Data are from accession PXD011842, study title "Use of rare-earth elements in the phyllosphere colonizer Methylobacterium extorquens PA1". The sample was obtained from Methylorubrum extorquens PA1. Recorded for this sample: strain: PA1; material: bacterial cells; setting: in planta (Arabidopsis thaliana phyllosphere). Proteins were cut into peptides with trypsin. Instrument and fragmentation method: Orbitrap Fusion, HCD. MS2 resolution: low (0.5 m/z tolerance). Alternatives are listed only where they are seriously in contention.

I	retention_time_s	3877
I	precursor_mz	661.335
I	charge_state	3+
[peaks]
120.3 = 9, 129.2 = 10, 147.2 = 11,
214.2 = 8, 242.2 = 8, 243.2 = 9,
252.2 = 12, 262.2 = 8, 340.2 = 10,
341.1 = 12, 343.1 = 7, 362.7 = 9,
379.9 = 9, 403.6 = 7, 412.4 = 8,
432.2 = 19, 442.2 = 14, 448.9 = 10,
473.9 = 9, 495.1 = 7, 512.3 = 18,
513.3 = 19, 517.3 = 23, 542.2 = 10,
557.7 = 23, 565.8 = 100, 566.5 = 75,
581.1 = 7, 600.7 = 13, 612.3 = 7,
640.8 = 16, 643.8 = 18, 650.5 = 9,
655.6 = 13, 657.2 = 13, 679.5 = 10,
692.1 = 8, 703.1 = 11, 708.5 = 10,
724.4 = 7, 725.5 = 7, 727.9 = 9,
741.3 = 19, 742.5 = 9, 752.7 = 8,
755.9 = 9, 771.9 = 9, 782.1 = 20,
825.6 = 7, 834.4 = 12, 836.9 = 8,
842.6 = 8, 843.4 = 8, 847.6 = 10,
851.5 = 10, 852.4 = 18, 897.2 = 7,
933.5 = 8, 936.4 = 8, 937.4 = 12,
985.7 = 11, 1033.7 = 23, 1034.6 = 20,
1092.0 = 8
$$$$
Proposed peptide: TPIEAPDQPPGSFANVVDK
Certainty: 90%
Close rivals: none in contention
Matched intensity: 33% | Backbone bonds with an ion: 8 of 18 | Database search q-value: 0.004 | Residues whose order the peaks leave open: T1-E4, P6-D7, G11-V17
Fragment ions: 147.2 is y1+ +K, 262.2 is y2+ +D, 936.4 is y9+, 1033.7 is y10+ +P, 517.3 is y10++, 565.8 is y11++ +P, 771.9 is y15++, 512.3 is b5+, 724.4 is b7+ +PD, 852.4 is b8+ +Q, 129.2 is y1-H2O+, 442.2 is y4-H2O+, 834.4 is b8-H2O+, 655.6 is parent-H2O+++, 120.3 is imm(F)